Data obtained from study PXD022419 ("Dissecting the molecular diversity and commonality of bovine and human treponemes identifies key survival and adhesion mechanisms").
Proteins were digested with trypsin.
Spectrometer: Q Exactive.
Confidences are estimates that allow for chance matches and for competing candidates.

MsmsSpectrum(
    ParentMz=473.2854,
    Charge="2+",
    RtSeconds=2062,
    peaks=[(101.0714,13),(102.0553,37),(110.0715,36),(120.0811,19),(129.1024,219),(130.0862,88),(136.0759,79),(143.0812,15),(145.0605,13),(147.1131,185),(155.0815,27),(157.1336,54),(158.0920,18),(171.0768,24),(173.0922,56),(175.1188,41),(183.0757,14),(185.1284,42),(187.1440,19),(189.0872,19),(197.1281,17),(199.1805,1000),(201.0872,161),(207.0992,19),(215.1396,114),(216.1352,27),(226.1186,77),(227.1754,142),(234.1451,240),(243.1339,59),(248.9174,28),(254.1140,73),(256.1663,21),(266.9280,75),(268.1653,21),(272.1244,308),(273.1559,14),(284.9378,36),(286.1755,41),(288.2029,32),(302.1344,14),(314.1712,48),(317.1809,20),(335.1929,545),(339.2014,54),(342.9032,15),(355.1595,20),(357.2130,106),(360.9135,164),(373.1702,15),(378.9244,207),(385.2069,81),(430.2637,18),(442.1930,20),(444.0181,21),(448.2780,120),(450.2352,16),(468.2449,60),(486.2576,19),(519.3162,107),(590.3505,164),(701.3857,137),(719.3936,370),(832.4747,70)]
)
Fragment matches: 147.11 (y1), 234.15 (y2), 335.19 (y3), 448.28 (y4), 519.32 (y5), 590.35 (y6), 719.39 (y7), 832.47 (y8), 227.18 (b2), 129.10 (y1-H2O), 130.09 (y1-NH3), 216.14 (y2-H2O), 317.18 (y3-H2O), 430.26 (y4-H2O), 701.39 (y7-H2O), 199.18 (a2), 143.08 (int. AA), 157.13 (int. AI-CO), 171.08 (int. TS-H2O), 173.09 (int. EA-CO), 183.08 (int. EA-H2O), 185.13 (int. AI), 187.14 (int. IT-CO), 189.09 (int. TS), 197.13 (int. IT-H2O), 201.09 (int. EA), 215.14 (int. IT), 243.13 (int. IE), 254.11 (int. EAA-H2O), 256.17 (int. AAI), 268.17 (int. AIT-H2O), 272.12 (int. EAA), 286.18 (int. AIT), 314.17 (int. IEA), 357.21 (int. AAIT), 385.21 (int. IEAA), 102.06 (imm(E))
Matches:
1. LIEAAITSK, near certain
Elemental formula: C42H76N10O14; Theoretical neutral mass: 944.5542 Da; Error: +2.1 ppm; Share of listed intensity explained: 81%; Source protein: dTDP-4-amino-4,6-dideoxygalactose transaminase (rffA, A0AAE6ITN6); Position in protein: 111-119; Neutral mass: 944.556 Da; Stretches of unproven order: none